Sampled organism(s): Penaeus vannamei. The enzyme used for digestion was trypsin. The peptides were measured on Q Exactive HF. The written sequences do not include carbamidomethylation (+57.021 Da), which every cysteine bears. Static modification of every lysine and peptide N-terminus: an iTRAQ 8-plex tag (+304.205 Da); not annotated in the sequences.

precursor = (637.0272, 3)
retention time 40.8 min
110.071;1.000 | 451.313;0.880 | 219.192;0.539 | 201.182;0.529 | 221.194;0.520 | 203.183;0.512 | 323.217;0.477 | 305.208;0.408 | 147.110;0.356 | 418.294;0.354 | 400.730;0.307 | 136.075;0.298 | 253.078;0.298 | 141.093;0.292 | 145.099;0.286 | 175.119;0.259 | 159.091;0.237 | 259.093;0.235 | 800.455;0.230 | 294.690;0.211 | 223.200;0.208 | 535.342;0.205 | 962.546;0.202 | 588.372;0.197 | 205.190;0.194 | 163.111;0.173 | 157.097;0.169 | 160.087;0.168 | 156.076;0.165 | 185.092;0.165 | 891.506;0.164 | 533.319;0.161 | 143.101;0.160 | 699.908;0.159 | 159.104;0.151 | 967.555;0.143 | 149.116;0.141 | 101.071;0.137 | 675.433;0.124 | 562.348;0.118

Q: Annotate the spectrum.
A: 451.313: y1, 588.372: y2, 294.690: y2(2+), 800.455: y4, 400.730: y4(2+), 418.294: b1, 562.348: b3, 675.433: b4, 891.506: b6, 962.546: b7, 110.071: Imm-H

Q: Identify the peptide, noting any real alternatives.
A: ISGLSEAFPDHK
Assignment confidence: 0.99
Runners-up: none

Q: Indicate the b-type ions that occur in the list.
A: b1, b3, b4, b6 and b7.

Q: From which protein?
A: Inositol-1-monophosphatase (C7M84_008321, A0A3R7M590), residues 56 to 67.

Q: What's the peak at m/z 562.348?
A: m/z 562.348 is due to b3, that is, the first 3 residues (ISG), charge 1+.